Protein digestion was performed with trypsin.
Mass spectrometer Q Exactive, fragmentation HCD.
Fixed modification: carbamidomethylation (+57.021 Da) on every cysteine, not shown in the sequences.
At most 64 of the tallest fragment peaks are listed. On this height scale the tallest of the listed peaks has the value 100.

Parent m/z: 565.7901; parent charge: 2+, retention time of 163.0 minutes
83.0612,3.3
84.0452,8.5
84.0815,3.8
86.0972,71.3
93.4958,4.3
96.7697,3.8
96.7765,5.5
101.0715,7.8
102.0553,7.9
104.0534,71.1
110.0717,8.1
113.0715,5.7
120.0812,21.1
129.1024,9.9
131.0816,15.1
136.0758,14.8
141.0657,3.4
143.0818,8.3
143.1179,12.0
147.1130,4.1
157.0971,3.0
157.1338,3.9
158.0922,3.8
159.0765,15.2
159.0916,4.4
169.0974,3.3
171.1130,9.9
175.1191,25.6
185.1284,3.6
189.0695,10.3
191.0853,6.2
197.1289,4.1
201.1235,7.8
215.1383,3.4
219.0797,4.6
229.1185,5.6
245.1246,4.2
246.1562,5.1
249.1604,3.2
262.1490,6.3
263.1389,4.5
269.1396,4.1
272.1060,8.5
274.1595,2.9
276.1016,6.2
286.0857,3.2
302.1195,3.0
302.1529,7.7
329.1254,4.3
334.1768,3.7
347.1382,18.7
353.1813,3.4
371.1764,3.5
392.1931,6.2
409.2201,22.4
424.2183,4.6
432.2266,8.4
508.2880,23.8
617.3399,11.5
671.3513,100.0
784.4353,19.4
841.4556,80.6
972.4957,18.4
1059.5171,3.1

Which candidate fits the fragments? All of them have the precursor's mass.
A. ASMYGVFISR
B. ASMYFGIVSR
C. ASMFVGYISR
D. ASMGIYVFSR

Answer: D
Counting the matched b and y ions gives 6 for A, 6 for B, 6 for C and 10 for D.

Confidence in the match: 99%
Peak identities:
immonium L/I 86.0972
immonium M 104.0534
immonium F 120.0812
a2 131.0816
immonium Y 136.0758
b2-H2O 141.0657
internal-GI-CO 143.1179
y1-NH3 158.0922
b2 159.0765
internal-GI 171.1130
y1 175.1191
internal-MG 189.0695
internal-SM-CO 191.0853
internal-SM 219.0797
y2-NH3 245.1246
y2 262.1490
internal-YV 263.1389
b3-H2O 272.1060
internal-SMG 276.1016
internal-MGI 302.1529
b4-H2O 329.1254
internal-GIY 334.1768
b4 347.1382
y3-NH3 392.1931
y3 409.2201
y4 508.2880
y5 671.3513
y6 784.4353
y7 841.4556
y8 972.4957